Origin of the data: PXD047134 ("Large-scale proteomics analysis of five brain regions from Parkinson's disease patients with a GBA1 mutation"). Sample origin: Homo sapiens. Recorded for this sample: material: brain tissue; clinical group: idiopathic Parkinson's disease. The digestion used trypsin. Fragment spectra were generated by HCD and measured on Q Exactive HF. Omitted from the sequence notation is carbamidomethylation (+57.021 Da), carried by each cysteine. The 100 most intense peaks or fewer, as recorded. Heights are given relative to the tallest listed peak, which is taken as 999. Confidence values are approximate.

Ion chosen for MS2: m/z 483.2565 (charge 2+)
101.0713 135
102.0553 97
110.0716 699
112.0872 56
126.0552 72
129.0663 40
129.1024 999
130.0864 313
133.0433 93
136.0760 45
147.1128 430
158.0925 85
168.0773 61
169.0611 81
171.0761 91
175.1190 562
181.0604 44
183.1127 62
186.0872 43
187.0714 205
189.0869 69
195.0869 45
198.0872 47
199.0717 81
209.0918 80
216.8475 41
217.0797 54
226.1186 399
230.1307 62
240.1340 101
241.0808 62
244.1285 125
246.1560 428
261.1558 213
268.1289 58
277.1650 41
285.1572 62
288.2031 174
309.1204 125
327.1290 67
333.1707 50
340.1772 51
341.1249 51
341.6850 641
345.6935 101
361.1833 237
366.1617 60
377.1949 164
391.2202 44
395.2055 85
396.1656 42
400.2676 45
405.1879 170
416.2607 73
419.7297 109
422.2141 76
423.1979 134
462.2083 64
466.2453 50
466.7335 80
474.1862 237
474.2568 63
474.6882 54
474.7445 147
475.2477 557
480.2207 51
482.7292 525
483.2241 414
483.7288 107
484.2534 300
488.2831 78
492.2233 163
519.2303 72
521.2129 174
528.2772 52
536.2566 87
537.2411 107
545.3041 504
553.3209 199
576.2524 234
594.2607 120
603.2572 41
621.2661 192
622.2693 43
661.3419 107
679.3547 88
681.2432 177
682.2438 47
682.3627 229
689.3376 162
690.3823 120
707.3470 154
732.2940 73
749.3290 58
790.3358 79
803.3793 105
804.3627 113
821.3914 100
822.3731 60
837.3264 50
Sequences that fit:
#1 QFHHQLR [99%]
Mods: none
Molecular formula: C43H64N16O10
Monoisotopic mass: 964.4991 Da
Intensity explained: 17%
Observed mass: 964.498 Da
Fragment annotation: 110.0716 (imm H); 175.1190 (y1); 553.3209 (y4); 288.2031 (y2); 474.7445 (precursor-NH3++); 101.0713 (a1); 690.3823 (y5); 345.6935 (y5++); 158.0925 (y1-NH3); 416.2607 (y3); 474.2568 (precursor-H2O++); 112.0872 (imm R-NH3); 396.1656 (b3-NH3); 277.1650 (y4++)
Likely co-fragmented peptide: QGVCCADR (2+, m/z 483.20): 186.0872 (b2); 285.1572 (b3); 361.1833 (y3); 521.2129 (y4); 681.2432 (y5)